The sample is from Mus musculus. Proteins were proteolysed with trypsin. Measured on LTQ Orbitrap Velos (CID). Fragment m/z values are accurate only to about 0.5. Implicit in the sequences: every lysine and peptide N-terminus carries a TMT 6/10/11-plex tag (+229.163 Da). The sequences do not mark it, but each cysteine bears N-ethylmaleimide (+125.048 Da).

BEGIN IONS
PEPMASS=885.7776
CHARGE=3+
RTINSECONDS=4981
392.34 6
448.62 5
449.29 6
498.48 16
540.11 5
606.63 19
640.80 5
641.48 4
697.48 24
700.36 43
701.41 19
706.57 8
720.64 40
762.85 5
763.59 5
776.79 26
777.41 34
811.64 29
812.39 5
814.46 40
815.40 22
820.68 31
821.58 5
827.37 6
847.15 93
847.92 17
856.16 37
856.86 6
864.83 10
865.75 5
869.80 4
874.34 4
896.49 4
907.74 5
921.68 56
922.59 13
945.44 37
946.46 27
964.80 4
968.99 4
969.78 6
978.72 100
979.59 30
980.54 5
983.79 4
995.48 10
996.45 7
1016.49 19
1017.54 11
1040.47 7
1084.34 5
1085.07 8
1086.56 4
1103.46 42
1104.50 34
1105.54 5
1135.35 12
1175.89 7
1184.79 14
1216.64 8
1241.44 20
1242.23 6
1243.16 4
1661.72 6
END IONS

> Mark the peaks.
b15^2 978.72
b13-18^2 847.15
b14^2 921.68
y6 700.36
y10 1103.46
b10^2 720.64
y7 814.46
y8 945.44
b13^2 856.16
y10+i 1104.50
b12^2 820.68
b12-18^2 811.64
y8+i 946.46
b11^2 776.79
y7+i 815.40
b20^2 1241.44
y9 1016.49
y6+i 701.41
b9^2 606.63
b7^2 498.48
b19^2 1184.79
b18^2 1135.35
y9+i 1017.54
b7 995.48
y11 1216.64
b7+i 996.45
b5^2 392.34
b6^2 448.62
b17^2 1084.34
b6 896.49
y10-17 1086.56

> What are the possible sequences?
SHSNQLVTDCISAMNPDTVLR
Certainty: firm
Other possibilities: none

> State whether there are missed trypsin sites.
None present.

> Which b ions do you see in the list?
b5, b6, b7, b9, b10, b11, b12, b13, b14, b15, b17, b18, b19 and b20.

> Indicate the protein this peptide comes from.
3'(2'),5'-bisphosphate nucleotidase 1 (Bpnt1, Q9Z0S1), residues 197 to 217.

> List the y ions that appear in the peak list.
y6, y7, y8, y9, y10 and y11.